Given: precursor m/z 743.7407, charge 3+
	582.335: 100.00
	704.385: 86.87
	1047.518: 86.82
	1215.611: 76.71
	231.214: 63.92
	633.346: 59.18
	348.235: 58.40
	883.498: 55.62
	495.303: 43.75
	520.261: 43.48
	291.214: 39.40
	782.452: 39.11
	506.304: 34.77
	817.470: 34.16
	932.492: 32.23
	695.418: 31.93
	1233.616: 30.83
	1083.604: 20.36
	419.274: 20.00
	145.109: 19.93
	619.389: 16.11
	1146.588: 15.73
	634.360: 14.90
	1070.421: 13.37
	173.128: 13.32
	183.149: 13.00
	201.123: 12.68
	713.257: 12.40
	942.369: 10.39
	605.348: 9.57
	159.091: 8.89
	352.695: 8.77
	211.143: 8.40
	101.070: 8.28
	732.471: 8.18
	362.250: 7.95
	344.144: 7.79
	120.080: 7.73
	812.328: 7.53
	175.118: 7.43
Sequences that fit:
1) [iTRAQ4plex]-NFNIALDDVSITSLSFGK[iTRAQ4plex] (near certain)
PTMs: an iTRAQ 4-plex tag on the N-terminus and an iTRAQ 4-plex tag on K18
Formula: C95[13C]6H161N23[15N]2O31
Calculated mass: 2228.1932 Da
Precursor error: +3.2 ppm
Explained intensity: 78%
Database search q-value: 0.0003
Measured neutral mass: 2228.200 Da
What each peak is:
582.335  y4
704.385  b5
1047.518  b8
1215.611  b10-18
633.346  b4
348.235  y2
883.498  y7
495.303  y3
520.261  b3
291.214  y1
782.452  y6
817.470  b6
932.492  b7
695.418  y5
1233.616  b10
1083.604  y9
145.109  cleaved tag
1146.588  b9
173.128  int. SI-28
201.123  int. SI
605.348  a4
344.144  int. LDD
120.080  imm F

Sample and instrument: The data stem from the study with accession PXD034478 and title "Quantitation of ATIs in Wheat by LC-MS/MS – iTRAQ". The study's record names Triticum aestivum and Triticum turgidum subsp. durum. The digesting enzyme was trypsin. Data were collected on Q Exactive HF.